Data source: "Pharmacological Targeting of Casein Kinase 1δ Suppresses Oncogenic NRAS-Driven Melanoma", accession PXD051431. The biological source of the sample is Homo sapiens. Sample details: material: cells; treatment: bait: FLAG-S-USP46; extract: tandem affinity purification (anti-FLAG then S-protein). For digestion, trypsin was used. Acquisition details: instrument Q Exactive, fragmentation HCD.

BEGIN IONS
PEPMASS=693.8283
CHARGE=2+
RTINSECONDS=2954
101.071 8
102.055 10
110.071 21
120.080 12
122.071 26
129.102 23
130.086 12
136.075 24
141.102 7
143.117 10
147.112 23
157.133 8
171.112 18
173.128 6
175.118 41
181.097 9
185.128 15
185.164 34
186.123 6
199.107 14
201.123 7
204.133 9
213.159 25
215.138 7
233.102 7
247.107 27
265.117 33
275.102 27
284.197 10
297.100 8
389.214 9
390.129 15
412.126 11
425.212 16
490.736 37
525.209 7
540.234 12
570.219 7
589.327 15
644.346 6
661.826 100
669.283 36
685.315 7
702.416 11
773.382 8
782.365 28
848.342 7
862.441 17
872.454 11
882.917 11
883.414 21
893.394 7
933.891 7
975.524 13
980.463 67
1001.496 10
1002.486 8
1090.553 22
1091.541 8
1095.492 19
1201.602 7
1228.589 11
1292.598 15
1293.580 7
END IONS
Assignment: (fo)-HMDLC(cam)LTVVDR
Estimated confidence: likely, 80%
Lower-ranked matches: nothing close
Precursor neutral mass: 1385.642 Da
Peaks accounted for: 110.071 [immonium H] | 175.118 [y1] | 297.100 [b2] | 389.214 [y3] | 412.126 [b3] | 525.209 [b4] | 589.327 [y5] | 685.315 [prec-17^2+] | 702.416 [y6] | 862.441 [y7] | 975.524 [y8] | 1090.553 [y9]